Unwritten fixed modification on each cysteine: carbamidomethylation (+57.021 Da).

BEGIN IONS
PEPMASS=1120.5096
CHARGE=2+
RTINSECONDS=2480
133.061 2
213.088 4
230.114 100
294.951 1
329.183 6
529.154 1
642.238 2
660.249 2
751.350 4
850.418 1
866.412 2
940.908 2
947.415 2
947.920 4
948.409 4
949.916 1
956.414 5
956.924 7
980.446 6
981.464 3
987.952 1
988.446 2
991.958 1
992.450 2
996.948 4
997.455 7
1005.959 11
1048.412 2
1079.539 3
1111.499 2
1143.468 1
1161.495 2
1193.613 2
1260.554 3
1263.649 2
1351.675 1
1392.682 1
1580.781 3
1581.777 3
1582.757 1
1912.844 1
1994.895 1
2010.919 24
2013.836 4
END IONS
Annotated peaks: 133.06: y1 +N | 230.11: y2 +P | 329.18: y3 +V | 866.41: y9 | 980.45: y10 +N | 1079.54: y11 +V | 1263.65: y13 +AL | 1392.68: y14 +E | 1580.78: y16 +ST | 660.25: b7 | 1048.41: b11 | 1161.50: b12 +L | 1260.55: b13 +V | 956.41: b20 2+ | 2010.92: b21 +V | 1005.96: b21 2+ | 213.09: y2-NH3 | 529.15: b6-H2O | 642.24: b7-H2O | 1143.47: b12-H2O | 947.42: b20-H2O 2+ | 947.92: b20-NH3 2+ | 996.95: b21-H2O 2+ | 997.46: b21-NH3 2+ | 1111.50: parent-H2O 2+ | 956.92: b20 2+ 13C | 1581.78: y16 13C
Best hit: DGGDDSISTEALVNGHANSAVPN 0.80; alternatively DGDGDSISTEALVNGHANSAVPN 0.10

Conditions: The biological material was derived from Homo sapiens. Note that fragmentation was by HCD.